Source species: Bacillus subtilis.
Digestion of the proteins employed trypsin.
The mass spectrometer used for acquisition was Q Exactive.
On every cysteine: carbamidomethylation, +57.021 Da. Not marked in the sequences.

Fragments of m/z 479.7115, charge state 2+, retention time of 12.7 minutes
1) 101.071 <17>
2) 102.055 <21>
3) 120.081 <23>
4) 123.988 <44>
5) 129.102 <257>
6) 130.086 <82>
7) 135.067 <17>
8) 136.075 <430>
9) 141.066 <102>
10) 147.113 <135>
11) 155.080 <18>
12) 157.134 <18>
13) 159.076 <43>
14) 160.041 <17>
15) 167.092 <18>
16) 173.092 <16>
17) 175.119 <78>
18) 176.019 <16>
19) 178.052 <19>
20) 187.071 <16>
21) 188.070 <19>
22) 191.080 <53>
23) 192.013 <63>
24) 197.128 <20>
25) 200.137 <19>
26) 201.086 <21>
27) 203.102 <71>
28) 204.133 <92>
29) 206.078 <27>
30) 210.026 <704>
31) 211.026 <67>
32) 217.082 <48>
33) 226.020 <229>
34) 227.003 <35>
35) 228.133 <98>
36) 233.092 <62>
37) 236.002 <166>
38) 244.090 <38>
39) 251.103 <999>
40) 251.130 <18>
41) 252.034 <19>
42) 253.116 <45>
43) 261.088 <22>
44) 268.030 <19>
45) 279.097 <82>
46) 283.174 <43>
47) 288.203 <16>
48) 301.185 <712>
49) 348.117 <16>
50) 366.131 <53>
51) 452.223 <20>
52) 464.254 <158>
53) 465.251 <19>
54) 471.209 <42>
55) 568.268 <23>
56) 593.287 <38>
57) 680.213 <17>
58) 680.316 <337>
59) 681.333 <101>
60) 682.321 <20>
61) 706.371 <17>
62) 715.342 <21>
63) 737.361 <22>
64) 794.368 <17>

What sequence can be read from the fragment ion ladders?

The neutral mass of the precursor (m/z 479.7115, 2+) is 957.408 Da.

y ladder from the C-terminus, baseline water + proton = 19.018:
y1 147.113: +128.095 = K
y2 204.133: +57.020 = G
y3 301.185: +97.052 = P
y4 464.254: +163.069 = Y
y5 593.287: +129.033 = E
y6 680.316: +87.029 = S
Subtracting the last y ion from MH+: 278.10 = a gap consistent with D + Y, or F + M

The b series is read from the N-terminus and starts from a proton (1.007):
b2 279.097: +278.090 = a gap consistent with D + Y, or F + M, or M + M(+15.99)
b3 366.131: +87.034 = S

These steps get as far as [gap 278.090]SEYPGK, leaving the gaps open.

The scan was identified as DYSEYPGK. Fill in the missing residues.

278.090: DY, 278.090 by calculation
The peptide's calculated mass is 957.408 Da.

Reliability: 99%
Peak assignments:
147.113: y(1)
204.133: y(2)
301.185: y(3)
464.254: y(4)
593.287: y(5)
680.316: y(6)
279.097: b(2)
366.131: b(3)
129.102: y(1)-H2O
130.086: y(1)-NH3
283.174: y(3)-H2O
261.088: b(2)-H2O
348.117: b(3)-H2O
251.103: a(2)
155.080: int. PG
217.082: int. SE
102.055: immonium E
136.075: immonium Y